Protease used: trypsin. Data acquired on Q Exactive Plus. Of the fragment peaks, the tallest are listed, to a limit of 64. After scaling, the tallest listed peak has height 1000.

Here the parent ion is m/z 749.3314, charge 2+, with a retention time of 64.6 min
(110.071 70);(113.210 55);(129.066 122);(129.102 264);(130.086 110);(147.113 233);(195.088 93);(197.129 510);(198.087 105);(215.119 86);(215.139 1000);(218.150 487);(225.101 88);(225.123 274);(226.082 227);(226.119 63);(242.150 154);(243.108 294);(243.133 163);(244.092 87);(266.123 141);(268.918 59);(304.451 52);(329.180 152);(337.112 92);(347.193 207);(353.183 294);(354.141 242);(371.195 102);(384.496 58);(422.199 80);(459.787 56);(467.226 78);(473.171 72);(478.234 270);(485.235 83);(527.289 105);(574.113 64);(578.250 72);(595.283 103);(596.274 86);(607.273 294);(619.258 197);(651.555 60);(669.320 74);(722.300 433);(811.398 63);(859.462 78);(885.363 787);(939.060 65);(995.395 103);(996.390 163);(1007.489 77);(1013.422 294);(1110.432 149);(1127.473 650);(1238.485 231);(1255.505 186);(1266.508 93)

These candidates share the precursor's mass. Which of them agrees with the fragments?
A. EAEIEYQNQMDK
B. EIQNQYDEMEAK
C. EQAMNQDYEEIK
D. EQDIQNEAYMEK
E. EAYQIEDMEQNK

B fits best. Matched b and y fragment ions: 1 for A, 12 for B, 2 for C, 1 for D and 1 for E.

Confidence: firm
Matched peaks: 215.139 a2; 885.363 y7; 1127.473 y9; 218.150 y2; 722.300 y6; 1013.422 y8; 243.108 int QN; 353.183 b3-H2O; 607.273 y5; 225.123 b2-H2O; 478.234 y4; 129.102 y1-H2O; 147.113 y1; 1238.485 y10-NH3; 347.193 y3; 619.258 y10-H2O(2+); 996.390 y8-NH3; 243.133 b2; 242.150 int IQ; 329.180 y3-H2O; 1110.432 y9-NH3; 130.086 y1-NH3; 595.283 b5-H2O; 371.195 b3; 596.274 b5-NH3; 485.235 b4; 467.226 b4-H2O